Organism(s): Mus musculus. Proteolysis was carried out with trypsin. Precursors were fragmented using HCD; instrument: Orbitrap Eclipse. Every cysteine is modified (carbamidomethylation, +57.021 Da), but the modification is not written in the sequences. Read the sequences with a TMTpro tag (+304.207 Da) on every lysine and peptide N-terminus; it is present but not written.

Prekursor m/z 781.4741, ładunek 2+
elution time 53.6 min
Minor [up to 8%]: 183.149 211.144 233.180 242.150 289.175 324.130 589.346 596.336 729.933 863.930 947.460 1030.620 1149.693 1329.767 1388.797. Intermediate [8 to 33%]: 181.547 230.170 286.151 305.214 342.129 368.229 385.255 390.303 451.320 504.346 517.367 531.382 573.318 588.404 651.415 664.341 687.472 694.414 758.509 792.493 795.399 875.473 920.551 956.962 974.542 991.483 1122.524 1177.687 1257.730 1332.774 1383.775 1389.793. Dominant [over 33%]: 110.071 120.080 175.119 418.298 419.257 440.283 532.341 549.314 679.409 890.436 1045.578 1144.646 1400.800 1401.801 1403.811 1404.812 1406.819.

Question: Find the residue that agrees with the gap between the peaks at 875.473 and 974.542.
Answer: Spacing 99.069 -> valine (V), residue mass 99.068.

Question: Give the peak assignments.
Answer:
- Imm-F, 120.080
- y1, 175.119
- int AVA, 242.150
- whole tag, 305.214
- y3-NH3, 368.229
- y3, 385.255
- a1, 390.303
- b1, 418.298
- b2, 517.367
- b3, 588.404
- y5, 589.346
- b4, 687.472
- b5, 758.509
- y8, 875.473
- y9, 974.542
- b8, 1030.620
- y10, 1045.578
- y11, 1144.646
- a9, 1149.693
- b9, 1177.687

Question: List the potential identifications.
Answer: LVAVAQSGFPLR, 99%

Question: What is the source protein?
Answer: RalBP1-associated Eps domain-containing protein 1 (Reps1, O54916), residues 75 to 86.

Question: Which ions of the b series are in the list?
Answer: b1, b2, b3, b4, b5, b8 and b9.

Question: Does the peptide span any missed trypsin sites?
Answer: It has none.

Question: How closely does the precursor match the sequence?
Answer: Referenced to the computed m/z of 781.4729, the error is +1.5 ppm.